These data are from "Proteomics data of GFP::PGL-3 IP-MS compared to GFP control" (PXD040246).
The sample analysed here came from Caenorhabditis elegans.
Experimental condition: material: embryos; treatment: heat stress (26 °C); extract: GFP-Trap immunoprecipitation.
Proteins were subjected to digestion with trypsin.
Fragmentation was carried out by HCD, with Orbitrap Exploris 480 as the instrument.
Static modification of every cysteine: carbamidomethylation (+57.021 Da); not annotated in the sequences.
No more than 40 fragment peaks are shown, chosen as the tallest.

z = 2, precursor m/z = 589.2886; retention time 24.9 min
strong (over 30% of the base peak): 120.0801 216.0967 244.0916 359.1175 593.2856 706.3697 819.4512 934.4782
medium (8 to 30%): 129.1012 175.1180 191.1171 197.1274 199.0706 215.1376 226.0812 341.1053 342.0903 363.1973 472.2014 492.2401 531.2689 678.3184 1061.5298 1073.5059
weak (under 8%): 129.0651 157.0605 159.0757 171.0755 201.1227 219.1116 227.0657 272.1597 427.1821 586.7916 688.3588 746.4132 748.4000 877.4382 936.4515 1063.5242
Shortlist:
1) NEDILTETSR - 99%
Modified residues: none
Precursor error: +0.3 ppm
Species: Caenorhabditis elegans
Neutral mass: 1176.563 Da
Stretches of unproven order: T8-S9
Assignments:
  175.1180 y1
  197.1274 internal-LT-H2O
  215.1376 internal-LT
  216.0967 a2
  226.0812 b2-H2O
  227.0657 b2-NH3
  244.0916 b2
  341.1053 b3-H2O
  342.0903 b3-NH3
  359.1175 b3
  363.1973 y3
  472.2014 b4
  492.2401 y4
  593.2856 y5
  688.3588 y6-H2O
  706.3697 y6
  819.4512 y7
  934.4782 y8
  1063.5242 y9